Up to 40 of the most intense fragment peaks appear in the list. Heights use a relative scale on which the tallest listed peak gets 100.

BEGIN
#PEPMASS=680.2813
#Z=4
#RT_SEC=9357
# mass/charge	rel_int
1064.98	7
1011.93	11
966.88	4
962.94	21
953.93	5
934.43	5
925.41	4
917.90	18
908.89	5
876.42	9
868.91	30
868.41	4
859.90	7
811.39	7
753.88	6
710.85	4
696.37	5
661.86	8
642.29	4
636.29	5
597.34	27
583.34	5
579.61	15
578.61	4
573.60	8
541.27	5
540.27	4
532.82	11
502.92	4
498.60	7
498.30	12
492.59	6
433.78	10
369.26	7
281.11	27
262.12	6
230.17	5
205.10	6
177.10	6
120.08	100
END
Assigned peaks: y2 +FD = 281.11, b1++ +[+304.2071]-K[+304.2071] = 369.26, b2++ +E = 433.78, b3++ +E = 498.30, b6++ +S[+79.9663]EE = 710.85, b10++ = 966.88, b4-H3PO4++ = 532.82, b5-H3PO4++ = 597.34, b6-H3PO4++ = 661.86, b10-H3PO4++ = 917.90, b12-H3PO4++ = 1011.93, internal-GF-CO = 177.10, internal-GF = 205.10, internal-GFG = 262.12, imm. F = 120.08
First choice: [+304.2071]-K[+304.2071]EES[+79.9663]EES[+79.9663]DDDMGFGLFD - confident, 99%
Molecular formula: C97[13C]14H168N20[15N]4O48P2S
Calculated mass: 2717.0990 Da
Precursor error: -1.1 ppm
Bond coverage: 6 of 16

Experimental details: Sample: Mus musculus. Recorded for this sample: material: pancreas tissue; extract: phosphopeptide enrichment (Fe-NTA). The peptides come from proteins digested with trypsin. Instrument used: Orbitrap Fusion Lumos. Fragmentation used: HCD.